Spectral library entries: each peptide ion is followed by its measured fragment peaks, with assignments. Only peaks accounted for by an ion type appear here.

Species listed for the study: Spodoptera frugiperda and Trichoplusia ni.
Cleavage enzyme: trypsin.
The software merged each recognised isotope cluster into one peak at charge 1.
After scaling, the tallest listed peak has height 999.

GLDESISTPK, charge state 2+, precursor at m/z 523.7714
129.102=26 [y1-H2O];143.118=781 [a2];147.113=28 [y1];171.113=280 [b2];201.123=24 [internal-SI]
217.082=44 [internal-ES];226.156=23 [y2-H2O];229.118=25 [internal-LD];244.166=279 [y2];245.077=79 [internal-DE]
286.141=113 [b3];314.100=33 [internal-DES-H2O];332.111=28 [internal-DES];345.214=111 [y3];432.246=119 [y4]
514.769=42 [prec-H2O^2];545.331=76 [y5];632.364=331 [y6];761.410=257 [y7];858.426=71 [y8-H2O]
876.432=999 [y8]
Assignment confidence: 99%

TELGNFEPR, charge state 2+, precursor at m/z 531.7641
120.081=66 [Imm-F];171.113=15 [internal-LG];175.119=33 [y1];203.103=411 [a2];213.088=17 [b2-H2O]
231.098=465 [b2];255.145=43 [y2-NH3];272.172=287 [y2];285.156=17 [internal-LGN];344.183=22 [b3]
401.213=54 [y3];498.222=14 [b5-NH3];522.756=18 [prec-H2O^2];523.252=17 [prec-NH3^2];548.284=118 [y4]
645.302=18 [y5-NH3];702.326=37 [y6-NH3];719.348=799 [y6];815.399=28 [y7-NH3];832.433=999 [y7]
943.463=23 [y8-H2O];961.475=54 [y8]
Assignment confidence: 99%

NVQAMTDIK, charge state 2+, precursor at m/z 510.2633
147.113=114 [y1];186.124=999 [a2];214.118=122 [b2];260.197=286 [y2];394.701=96 [y7-H2O^2]
476.273=108 [y4];678.351=478 [y6];788.391=96 [y7-H2O];789.386=346 [y7-NH3];806.412=578 [y7]
Assignment confidence: 99%

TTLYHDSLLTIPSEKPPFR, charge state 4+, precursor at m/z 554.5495
120.081=14 [Imm-F];136.076=14 [Imm-Y];175.108=80 [a2];185.091=17 [b2-H2O];203.103=60 [b2]
253.095=12 [internal-HD];258.650=14 [y4^2];296.123=19 [internal-PSE-H2O];314.134=23 [internal-PSE];319.844=29 [y8^3]
419.240=16 [y3];442.228=20 [internal-PSEK];516.294=245 [y4];535.803=22 [y9^2];579.646=21 [y15^3]
644.387=16 [y5];818.361=16 [b7];860.463=48 [y7];931.453=28 [b8];957.514=999 [y8]
1026.532=19 [b9-H2O]
Assignment confidence: 99%